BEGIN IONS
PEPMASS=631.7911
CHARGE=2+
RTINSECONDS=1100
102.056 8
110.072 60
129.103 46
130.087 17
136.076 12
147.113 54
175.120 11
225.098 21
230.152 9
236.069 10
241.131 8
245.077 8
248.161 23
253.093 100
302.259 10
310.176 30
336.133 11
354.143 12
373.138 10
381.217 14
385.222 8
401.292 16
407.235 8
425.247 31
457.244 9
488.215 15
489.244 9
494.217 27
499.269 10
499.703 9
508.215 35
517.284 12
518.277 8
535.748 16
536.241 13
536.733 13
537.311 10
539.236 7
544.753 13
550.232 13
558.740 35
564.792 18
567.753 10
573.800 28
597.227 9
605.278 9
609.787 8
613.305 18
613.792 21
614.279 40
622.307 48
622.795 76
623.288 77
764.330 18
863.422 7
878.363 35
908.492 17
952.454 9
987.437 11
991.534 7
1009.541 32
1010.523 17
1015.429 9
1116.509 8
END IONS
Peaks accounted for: 147.11 = y1; 248.16 = y2; 385.22 = y3; 499.27 = y4; 488.22 = b4; 764.33 = b6; 878.36 = b7; 1015.43 = b8; 508.22 = b8^2; 558.74 = b9^2; 129.10 = y1-H2O; 130.09 = y1-NH3; 230.15 = y2-H2O; 494.22 = y8-H2O^2; 241.13 = b2-NH3; 499.70 = b8-NH3^2; 550.23 = b9-NH3^2; 987.44 = a8; 622.80 = precursor-H2O^2; 623.29 = precursor-NH3^2; 102.06 = imm E; 110.07 = imm H
Call: TRDDFENHTK
Confidence: very strong, 99%
Modifications: none
Precursor error: -0.9 ppm
Cleavages seen: 5 of 9
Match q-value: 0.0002
Precursor neutral mass: 1261.568 Da
Probable second peptide in the scan: DHTNEKGVAYK/2 at m/z 631.31, with 253.09 = b2; 310.18 = y2; 354.14 = b3; 381.22 = y3; 597.23 = b5; 908.49 = y8; 952.45 = b9; 1009.54 = y9

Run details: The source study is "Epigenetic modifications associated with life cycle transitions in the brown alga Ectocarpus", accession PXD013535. Sample species: Ectocarpus siliculosus. The sample: strain: Ec32; material: histones from isolated nuclei; extract: acid-extracted histones, SDS-PAGE gel band, protease digest. Enzymatic digestion was performed using trypsin. The mass spectrometer used was Q Exactive HF-X, with HCD as the fragmentation method.